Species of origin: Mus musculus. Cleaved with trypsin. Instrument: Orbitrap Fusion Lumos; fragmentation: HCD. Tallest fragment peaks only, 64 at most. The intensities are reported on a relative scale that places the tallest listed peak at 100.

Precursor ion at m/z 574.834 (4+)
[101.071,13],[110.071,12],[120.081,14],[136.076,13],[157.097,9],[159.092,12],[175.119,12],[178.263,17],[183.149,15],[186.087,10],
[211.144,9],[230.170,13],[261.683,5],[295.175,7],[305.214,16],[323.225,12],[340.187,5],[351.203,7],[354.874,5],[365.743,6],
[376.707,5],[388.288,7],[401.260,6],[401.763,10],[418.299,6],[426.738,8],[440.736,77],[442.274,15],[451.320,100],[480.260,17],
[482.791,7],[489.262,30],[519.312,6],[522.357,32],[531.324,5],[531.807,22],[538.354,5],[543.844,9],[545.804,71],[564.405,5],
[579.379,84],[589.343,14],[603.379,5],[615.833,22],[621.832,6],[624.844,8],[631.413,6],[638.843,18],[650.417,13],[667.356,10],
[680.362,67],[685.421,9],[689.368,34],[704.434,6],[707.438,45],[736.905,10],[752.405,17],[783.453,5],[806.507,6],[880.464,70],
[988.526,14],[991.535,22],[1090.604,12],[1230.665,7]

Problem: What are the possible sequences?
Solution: (tmtpro)-HFYQPIWTLVGAGAK(tmtpro)
How sure: very high

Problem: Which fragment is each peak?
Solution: 451.320 -> y1, 522.357 -> y2, 261.683 -> y2^2, 579.379 -> y3, 650.417 -> y4, 707.438 -> y5, 806.507 -> y6, 442.274 -> b1, 589.343 -> b2, 295.175 -> b2^2, 752.405 -> b3, 376.707 -> b3^2, 880.464 -> b4, 440.736 -> b4^2, 489.262 -> b5^2, 1090.604 -> b6, 545.804 -> b6^2, 638.843 -> b7^2, 689.368 -> b8^2, 480.260 -> b5-H2O^2, 680.362 -> b8-H2O^2, 736.905 -> b9-H2O^2, 157.097 -> int VG, 183.149 -> int PI-CO, 186.087 -> int GAG, 211.144 -> int PI, 101.071 -> immonium Q, 110.071 -> immonium H, 120.081 -> immonium F, 136.076 -> immonium Y, 159.092 -> immonium W, 305.214 -> cleaved tag

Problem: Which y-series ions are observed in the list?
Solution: y1, y2, y3, y4, y5 and y6.